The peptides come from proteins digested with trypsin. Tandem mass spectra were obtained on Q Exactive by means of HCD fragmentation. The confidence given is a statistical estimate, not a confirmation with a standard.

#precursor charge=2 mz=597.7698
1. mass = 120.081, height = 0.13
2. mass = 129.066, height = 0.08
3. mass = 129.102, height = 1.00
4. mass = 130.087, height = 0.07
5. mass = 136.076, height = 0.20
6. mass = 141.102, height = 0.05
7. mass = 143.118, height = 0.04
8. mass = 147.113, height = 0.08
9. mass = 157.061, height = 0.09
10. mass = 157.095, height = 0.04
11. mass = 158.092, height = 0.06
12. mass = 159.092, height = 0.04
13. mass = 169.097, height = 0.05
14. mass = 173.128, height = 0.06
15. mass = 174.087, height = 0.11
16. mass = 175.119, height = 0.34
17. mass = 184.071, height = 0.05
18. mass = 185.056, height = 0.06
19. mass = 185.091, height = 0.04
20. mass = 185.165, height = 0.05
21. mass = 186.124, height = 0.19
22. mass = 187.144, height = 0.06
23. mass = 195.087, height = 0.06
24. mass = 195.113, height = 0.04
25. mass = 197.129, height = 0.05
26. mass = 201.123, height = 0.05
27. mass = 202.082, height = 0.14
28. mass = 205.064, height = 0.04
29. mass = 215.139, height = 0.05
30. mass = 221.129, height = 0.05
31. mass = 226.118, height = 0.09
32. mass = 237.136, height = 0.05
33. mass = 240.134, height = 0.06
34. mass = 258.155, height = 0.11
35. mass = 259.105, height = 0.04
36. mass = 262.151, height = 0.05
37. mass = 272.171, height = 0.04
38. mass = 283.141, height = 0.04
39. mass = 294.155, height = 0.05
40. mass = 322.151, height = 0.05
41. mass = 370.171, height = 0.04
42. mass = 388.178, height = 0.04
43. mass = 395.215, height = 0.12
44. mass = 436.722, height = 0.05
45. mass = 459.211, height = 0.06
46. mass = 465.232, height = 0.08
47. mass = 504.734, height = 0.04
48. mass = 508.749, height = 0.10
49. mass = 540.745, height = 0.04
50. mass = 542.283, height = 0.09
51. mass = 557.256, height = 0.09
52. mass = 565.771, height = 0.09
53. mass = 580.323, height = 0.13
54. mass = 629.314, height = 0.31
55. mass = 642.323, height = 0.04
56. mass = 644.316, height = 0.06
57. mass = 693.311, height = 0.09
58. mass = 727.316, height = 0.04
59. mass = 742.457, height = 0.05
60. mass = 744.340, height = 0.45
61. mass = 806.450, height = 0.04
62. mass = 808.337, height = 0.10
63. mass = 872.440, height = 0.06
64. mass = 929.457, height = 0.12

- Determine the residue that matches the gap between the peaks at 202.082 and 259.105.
  Observed 57.023, residue mass 57.021, matched to glycine (G).

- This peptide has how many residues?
  Number of residues: 10.

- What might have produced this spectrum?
  NSGKDSFHM(ox)R - 99%

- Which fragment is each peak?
  120.081 [F immonium], 158.092 [y1-NH3+], 174.087 [a2+], 175.119 [y1+], 184.071 [b2-H2O+], 185.056 [b2-NH3+], 202.082 [b2+], 258.155 [y2-CH4SO+], 259.105 [b3+], 322.151 [y2+], 370.171 [b4-NH3+], 395.215 [y3-CH4SO+], 459.211 [y3+], 508.749 [y9-CH4SO++], 540.745 [y9++], 542.283 [y4-CH4SO+], 565.771 [parent-CH4SO++], 629.314 [y5-CH4SO+], 693.311 [y5+], 744.340 [y6-CH4SO+], 808.337 [y6+], 929.457 [y8-CH4SO+]

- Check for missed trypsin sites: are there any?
  1 missed: after K4.

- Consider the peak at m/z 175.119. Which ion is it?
  Peak m/z 175.119 -> y1+: the last residue (R), charge 1+.

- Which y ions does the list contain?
  y1, y2, y3, y5, y6 and y9.

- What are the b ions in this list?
  b2 and b3.